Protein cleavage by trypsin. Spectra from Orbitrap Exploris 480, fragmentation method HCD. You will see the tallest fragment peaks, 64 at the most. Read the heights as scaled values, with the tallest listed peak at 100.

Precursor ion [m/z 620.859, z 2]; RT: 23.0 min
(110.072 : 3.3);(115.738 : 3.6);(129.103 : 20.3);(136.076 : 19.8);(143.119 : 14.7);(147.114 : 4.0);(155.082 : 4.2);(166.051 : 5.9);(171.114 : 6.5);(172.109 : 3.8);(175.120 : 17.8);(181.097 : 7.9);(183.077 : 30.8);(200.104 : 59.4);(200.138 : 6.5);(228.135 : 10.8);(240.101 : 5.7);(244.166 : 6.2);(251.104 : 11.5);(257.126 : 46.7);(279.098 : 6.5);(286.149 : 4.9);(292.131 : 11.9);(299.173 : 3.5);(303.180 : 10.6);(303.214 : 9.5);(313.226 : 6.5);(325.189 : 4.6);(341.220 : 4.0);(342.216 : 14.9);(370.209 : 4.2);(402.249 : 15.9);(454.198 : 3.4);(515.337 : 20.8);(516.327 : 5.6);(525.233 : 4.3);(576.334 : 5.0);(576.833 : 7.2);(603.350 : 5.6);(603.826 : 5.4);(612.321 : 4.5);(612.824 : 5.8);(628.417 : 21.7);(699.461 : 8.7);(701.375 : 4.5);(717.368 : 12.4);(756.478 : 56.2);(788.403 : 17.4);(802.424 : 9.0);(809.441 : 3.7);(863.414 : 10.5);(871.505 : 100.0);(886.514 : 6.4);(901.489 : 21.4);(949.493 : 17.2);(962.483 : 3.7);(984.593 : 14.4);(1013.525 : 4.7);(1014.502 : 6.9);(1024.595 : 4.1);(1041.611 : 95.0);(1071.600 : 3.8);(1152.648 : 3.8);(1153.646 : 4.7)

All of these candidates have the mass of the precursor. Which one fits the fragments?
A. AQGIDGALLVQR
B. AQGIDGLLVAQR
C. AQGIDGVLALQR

Answer: A

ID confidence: 99%
Assignments: {"175.12": "y1+", "303.18": "y2+", "402.25": "y3+", "515.34": "y4+", "628.42": "y5+", "699.46": "y6+", "756.48": "y7+", "871.51": "y8+", "984.59": "y9+", "1041.61": "y10+", "200.10": "b2+", "257.13": "b3+", "370.21": "b4+", "1152.65": "y11-NH3+", "576.33": "y11-H2O++", "183.08": "b2-NH3+", "240.10": "b3-NH3+", "525.23": "b6-NH3+", "172.11": "a2+", "342.22": "a4+", "299.17": "internal QGI", "1153.65": "y11-NH3+ isotope"}
Looks chimeric with: GIGILASNGGNIR [z=2] - b2+ 171.11, b3+ 228.14, b4+ 341.22, y7+ 717.37, y8+ 788.40, y9+ 901.49, y11+ 1071.60